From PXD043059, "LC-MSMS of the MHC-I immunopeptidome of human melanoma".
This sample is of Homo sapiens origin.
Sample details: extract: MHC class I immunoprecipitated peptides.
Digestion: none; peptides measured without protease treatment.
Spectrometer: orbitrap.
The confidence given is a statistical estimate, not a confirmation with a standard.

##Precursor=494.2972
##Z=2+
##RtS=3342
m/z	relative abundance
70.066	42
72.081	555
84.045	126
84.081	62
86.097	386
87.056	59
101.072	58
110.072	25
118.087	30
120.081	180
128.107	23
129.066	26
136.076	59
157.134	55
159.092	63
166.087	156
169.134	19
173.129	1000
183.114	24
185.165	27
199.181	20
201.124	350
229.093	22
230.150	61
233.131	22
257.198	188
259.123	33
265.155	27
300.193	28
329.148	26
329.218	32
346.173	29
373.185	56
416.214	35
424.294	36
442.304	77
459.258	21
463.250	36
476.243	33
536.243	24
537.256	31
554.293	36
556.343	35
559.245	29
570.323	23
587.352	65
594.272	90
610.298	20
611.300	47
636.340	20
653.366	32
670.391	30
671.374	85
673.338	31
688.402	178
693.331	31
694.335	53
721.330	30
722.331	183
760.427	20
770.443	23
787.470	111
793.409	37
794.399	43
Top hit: SLVTKINNV, 99%
PTMs: none; Molecular formula: C43H78N12O14; Theoretical neutral mass: 986.5760 Da; Explained intensity: 61%; Bond coverage: 6 of 8; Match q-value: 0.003; Protein: Interleukin enhancer-binding factor 2 (ILF2, Q12905); Organism: Homo sapiens; Order taken from the database: S1-L2
Marked peaks:
ion	m/z
y1	118.087
y3	346.173
y4	459.258
y5	587.352
y6	688.402
y7	787.470
b2	201.124
b3	300.193
y3-NH3	329.148
y5-NH3	570.323
y6-H2O	670.391
y6-NH3	671.374
y7-NH3	770.443
b2-H2O	183.114
a2	173.129
internal-NN	229.093
internal-TK	230.150
internal-VTK	329.218
internal-LVTK	442.304
imm V	72.081
imm K-NH3	84.081
imm L/I	86.097
imm N	87.056